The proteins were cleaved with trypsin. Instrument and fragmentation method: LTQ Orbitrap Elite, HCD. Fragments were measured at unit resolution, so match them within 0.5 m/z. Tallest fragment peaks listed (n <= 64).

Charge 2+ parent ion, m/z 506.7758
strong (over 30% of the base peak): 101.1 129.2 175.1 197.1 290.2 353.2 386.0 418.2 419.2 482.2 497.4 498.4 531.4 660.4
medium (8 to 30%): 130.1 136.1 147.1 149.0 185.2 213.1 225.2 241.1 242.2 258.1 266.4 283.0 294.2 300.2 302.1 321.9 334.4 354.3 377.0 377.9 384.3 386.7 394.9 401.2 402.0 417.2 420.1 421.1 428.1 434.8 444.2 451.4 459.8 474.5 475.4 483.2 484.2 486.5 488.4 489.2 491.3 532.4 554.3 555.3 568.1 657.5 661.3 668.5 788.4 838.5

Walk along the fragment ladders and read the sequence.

Given a precursor m/z of 506.7758 and a charge of 2+, the neutral mass equals 1011.537 Da.

The y series is read from the C-terminus and starts from water plus a proton (19.018):
y1 175.1: +156.1 = R
y2 290.2: +115.1 = D
y3 418.2: +128.0 = K/Q
y4 531.4: +113.2 = L/I
y5 660.4: +129.0 = E
y6 788.4: +128.0 = K/Q
From the last y ion up to MH+: 224.1 = tentatively H + S, order unknown

From the N-terminus, the b series, with one proton (1.007) as its origin:
b2 225.2: +224.2 = tentatively H + S, order unknown
b3 353.2: +128.0 = K/Q
b4 482.2: +129.0 = E
b? 838.5: +356.3 = a gap (residues unknown)
Going from the last b ion to the whole peptide (MH+ minus water): 156.0 = R

These singly charged ions give only part of the sequence: [224.2](K/Q)EL(K/Q)DR. Mass does not tell L from I, so L stands for either.

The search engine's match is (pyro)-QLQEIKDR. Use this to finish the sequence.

224.2 Da is (pyro)-QL, whose residues add up to 224.116.
Its calculated mass is 1011.535 Da, and the precursor gives 1011.537.

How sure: 0.99
Annotation:
y1 175.1
y2 290.2
y3 418.2
y4 531.4
y4++ 266.4
y5 660.4
y6 788.4
y6++ 394.9
y7++ 451.4
b2 225.2
b3 353.2
b4 482.2
b7 838.5
a2 197.1
b3 isotope 354.3
y3 isotope 419.2
b4 isotope 483.2
y4 isotope 532.4
y5 isotope 661.3